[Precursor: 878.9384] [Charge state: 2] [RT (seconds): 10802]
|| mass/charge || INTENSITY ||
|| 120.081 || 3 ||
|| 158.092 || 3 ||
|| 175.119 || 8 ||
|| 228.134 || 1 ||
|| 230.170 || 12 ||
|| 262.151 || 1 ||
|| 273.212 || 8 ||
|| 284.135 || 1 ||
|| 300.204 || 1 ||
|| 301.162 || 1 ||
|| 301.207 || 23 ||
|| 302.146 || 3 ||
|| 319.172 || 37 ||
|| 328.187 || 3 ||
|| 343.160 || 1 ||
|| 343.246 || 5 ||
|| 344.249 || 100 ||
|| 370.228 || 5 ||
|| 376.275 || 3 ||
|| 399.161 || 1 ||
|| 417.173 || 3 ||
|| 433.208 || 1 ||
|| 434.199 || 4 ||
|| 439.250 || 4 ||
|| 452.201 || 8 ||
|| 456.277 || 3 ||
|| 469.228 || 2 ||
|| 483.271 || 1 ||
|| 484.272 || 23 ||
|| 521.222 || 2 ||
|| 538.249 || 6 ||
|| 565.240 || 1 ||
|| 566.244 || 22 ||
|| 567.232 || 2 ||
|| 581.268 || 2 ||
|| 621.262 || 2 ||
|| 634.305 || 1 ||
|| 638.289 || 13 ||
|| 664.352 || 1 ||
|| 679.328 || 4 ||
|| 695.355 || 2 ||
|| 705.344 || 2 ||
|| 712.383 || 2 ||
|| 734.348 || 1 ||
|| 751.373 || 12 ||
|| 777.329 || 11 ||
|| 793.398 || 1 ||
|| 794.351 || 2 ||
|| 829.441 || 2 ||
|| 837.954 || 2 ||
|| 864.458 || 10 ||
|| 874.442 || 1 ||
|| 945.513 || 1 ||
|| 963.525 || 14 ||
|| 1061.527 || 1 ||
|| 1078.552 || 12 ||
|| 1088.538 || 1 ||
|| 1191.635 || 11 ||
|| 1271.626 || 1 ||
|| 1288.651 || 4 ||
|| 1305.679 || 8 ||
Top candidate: [TMT6plex]-AC[Trioxidation]NLDVILGFDGSR, strong
Modified residues: a TMT 6/10/11-plex tag on the N-terminus and trioxidation on C2; Error: -2.4 ppm; Bond coverage: 13 of 13; Taxon: Homo sapiens; Precursor neutral mass: 1755.862 Da
Fragment matches:
120.08 → F immonium
158.09 → y1-NH3
175.12 → y1
228.13 → NL internal
230.17 → tag ion
262.15 → y2
273.21 → a1
301.16 → y3-H2O
301.21 → b1
302.15 → y3-NH3
319.17 → y3
328.19 → LDV internal
343.16 → NLD internal
417.17 → y4-NH3
433.21 → LGFD internal
434.20 → y4
452.20 → b2
538.25 → a3
566.24 → b3
581.27 → y5
621.26 → y6-NH3
638.29 → y6
679.33 → b4
734.35 → y7-NH3
751.37 → y7
777.33 → b5-NH3
794.35 → b5
864.46 → y8
945.51 → y9-H2O
963.53 → y9
1061.53 → y10-NH3
1078.55 → y10
1191.64 → y11
1288.65 → y12-NH3
1305.68 → y12

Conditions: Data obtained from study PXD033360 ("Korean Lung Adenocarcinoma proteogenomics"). Sample: Homo sapiens. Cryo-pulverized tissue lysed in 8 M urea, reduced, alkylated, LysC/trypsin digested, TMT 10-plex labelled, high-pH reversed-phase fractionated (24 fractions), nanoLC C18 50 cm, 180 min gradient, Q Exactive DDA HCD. The sample: material: lung tissue; clinical group: never-smoker lung adenocarcinoma without EGFR or ALK alteration; extract: tryptic peptides, high-pH reversed-phase fraction, global proteome; fraction: 17. Digestion protease: trypsin. Peptides were fragmented with HCD and the spectra were recorded on Q Exactive.